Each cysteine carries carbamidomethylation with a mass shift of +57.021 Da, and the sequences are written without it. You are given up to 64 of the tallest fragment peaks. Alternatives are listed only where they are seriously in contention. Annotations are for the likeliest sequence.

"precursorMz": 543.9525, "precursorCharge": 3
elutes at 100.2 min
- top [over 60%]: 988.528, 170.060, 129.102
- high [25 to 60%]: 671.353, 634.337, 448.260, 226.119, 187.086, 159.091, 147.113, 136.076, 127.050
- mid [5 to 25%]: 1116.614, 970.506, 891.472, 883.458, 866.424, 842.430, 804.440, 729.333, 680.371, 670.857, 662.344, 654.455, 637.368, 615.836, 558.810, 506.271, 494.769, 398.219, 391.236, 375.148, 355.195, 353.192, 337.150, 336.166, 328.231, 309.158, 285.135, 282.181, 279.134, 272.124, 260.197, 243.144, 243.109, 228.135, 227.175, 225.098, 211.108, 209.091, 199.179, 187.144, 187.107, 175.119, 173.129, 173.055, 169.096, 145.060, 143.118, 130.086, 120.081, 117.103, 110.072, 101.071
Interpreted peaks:
y1 +K 147.113
y2 +L 260.197
y3 +M 391.236
y4 +G 448.260
y5 +W 634.337
y7 +GL 804.440
y8 +S 891.472
y9 +P 988.528
y9++ 494.769
y10 +K 1116.614
y10++ 558.810
y11++ +N 615.836
b2 +GD 173.055
b3 +V 272.124
y1-H2O 129.102
y1-NH3 130.086
y5-NH3++ 309.158
y9-H2O 970.506
y12-H2O++ 670.857
y12-NH3++ 671.353
a2 145.060
internal PSGL 355.195
internal WGM 375.148
imm. Q 101.071
imm. W 159.091
Best match: GDVQNKPSGLWGMLK [99%]
Modified residues: none | Chemical formula: C72H116N20O21S | Intensity explained: 50% | Cleavages seen: 12 of 14 | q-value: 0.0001 | Stretches of unproven order: G1-D2, G9-L10

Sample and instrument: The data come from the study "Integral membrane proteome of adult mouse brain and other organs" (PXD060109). Sampled organism(s): Mus musculus. The enzyme used for digestion was trypsin.